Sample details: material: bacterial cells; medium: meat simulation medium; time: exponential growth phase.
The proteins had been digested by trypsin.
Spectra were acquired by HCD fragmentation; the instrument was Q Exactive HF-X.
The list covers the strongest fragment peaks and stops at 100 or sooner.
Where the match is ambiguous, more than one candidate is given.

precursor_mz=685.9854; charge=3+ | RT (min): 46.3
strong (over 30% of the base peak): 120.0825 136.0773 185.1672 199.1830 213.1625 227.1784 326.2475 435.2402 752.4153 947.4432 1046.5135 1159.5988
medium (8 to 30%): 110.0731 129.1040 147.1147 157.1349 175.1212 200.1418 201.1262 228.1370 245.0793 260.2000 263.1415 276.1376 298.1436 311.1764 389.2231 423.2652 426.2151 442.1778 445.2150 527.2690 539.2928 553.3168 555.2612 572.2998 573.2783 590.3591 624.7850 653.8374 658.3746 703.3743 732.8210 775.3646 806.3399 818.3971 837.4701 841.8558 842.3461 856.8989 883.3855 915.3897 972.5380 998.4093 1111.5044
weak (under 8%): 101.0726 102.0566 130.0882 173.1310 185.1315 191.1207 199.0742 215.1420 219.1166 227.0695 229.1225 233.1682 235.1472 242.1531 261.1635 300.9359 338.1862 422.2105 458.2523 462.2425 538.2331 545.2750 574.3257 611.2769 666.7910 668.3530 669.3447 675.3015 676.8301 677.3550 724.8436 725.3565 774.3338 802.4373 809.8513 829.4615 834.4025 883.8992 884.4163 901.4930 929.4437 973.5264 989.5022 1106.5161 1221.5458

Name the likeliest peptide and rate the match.
  ILFAM(ox)DQDGNTFDHPYR - 0.99

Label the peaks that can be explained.
a2 (199.1830), immonium Y (136.0773), immonium F (120.0825), b2 (227.1784), y3 (435.2402), y4 (572.2998), y1 (175.1212), y15^2 (915.3897), y12^2 (732.8210), y14^2 (841.8558), y13^2 (806.3399), immonium H (110.0731), y11-17^2 (666.7910), y9 (1106.5161), y2 (338.1862), y13-64^2 (774.3338), y11^2 (675.3015), y10 (1221.5458), y6 (834.4025), immonium Q (101.0726), y10^2 (611.2769)
Probably mixed in: VLIVEDEENLAK, 2+, precursor 686.38. Ions: y1 (147.1147), b2 (213.1625), b3 (326.2475), y5 (574.3257), y6 (703.3743), y7 (818.3971), y8 (947.4432), y9 (1046.5135), y10 (1159.5988)